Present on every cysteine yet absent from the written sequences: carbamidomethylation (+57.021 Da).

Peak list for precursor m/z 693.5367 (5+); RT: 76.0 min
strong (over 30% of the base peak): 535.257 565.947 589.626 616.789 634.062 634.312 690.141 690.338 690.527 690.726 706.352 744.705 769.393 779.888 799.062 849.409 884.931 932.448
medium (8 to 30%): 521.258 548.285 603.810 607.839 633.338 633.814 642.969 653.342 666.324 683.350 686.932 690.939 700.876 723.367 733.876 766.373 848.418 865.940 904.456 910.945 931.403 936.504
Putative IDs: {"YRLDGTPEHYVINHACATSENVFRPFGQGK": "good"}
Monoisotopic mass: 3462.6528 Da; Precursor error: -1.6 ppm; Explained intensity: 69%; Precursor neutral mass: 3462.647 Da; Stretches of unproven order: Y1-D4, G5-T6, P7-E8, I12-N13, S19-V22, F23-R24, P25-K30
Fragment matches: 849.409 -> y(15)(2+), 690.338 -> parent-17(5+)+i, 932.448 -> b(8), 779.888 -> b(13)(2+), 690.141 -> parent-17(5+), 535.257 -> b(9)(2+), 799.062 -> y(21)(3+), 565.947 -> b(14)(3+), 706.352 -> b(6), 769.393 -> y(14)(2+), 589.626 -> b(15)(3+), 884.931 -> y(16)(2+), 616.789 -> b(10)(2+), 744.705 -> y(20)(3+), 733.876 -> y(13)(2+), 666.324 -> b(11)(2+), 548.285 -> b(4), 936.504 -> y(8), 633.338 -> y(6), 683.350 -> y(12)(2+), 904.456 -> a(8), 642.969 -> b(16)(3+), 848.418 -> b(14)(2+)

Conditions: Experimental condition: organism: Ixodes scapularis; material: saliva. The digest was prepared with trypsin. MS/MS acquired on Q Exactive.